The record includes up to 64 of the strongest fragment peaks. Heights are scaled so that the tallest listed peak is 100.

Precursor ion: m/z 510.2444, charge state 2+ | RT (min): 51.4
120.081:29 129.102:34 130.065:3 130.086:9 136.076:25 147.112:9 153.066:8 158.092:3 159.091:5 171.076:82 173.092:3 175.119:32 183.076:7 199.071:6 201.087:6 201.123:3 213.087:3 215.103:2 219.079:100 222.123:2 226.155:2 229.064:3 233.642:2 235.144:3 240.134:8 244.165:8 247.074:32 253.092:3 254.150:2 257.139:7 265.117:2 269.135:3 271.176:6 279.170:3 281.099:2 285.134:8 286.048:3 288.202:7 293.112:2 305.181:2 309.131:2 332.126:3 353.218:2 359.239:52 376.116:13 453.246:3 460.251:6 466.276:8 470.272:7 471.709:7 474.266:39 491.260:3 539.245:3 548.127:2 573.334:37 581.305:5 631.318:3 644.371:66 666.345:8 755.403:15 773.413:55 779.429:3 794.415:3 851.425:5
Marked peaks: {"158.092": "y(1)-17", "173.092": "internal-EA-28", "175.119": "y(1)", "183.076": "internal-EA-18", "201.087": "internal-EA", "215.103": "internal-VD", "219.079": "a(2)", "229.064": "b(2)-18", "247.074": "b(2)", "271.176": "y(2)-17", "288.202": "y(2)", "332.126": "internal-MEA", "359.239": "y(3)", "376.116": "b(3)", "474.266": "y(4)", "573.334": "y(5)", "644.371": "y(6)", "755.403": "y(7)-18", "773.413": "y(7)"}
Top candidate: DMEAVDALR (0.99)
Modified residues: none
Monoisotopic mass: 1018.4753 Da
Error: -1.1 ppm
Species: Saccharomyces cerevisiae
Measured neutral mass: 1018.474 Da

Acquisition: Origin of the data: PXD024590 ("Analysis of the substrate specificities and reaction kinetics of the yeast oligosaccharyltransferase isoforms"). The biological material was derived from Saccharomyces cerevisiae. The study compares the two isoforms of the yeast oligosaccharyltransferase complex, containing either Ost3p or Ost6p, purified from engineered strains that express only one isoform. Mass spectrometry of the purified complexes measured glycosylation site occupancy (after EndoH treatment) and site-specific glycan profiles on the complex glycoproteins Stt3p, Wbp1p and Ost1p. Kinetic assays with synthetic peptides and lipid-linked oligosaccharides were done separately by UPLC. Recorded for this sample: strain: BY4742 derivative; material: purified oligosaccharyltransferase complex; genotype: OST3 complex only (ost6 deletion, OST3 overexpression, OST4-1D4 tag); extract: tryptic peptides, EndoH deglycosylated. Protease: trypsin. The instrument in this experiment was Q Exactive; ions were fragmented by HCD.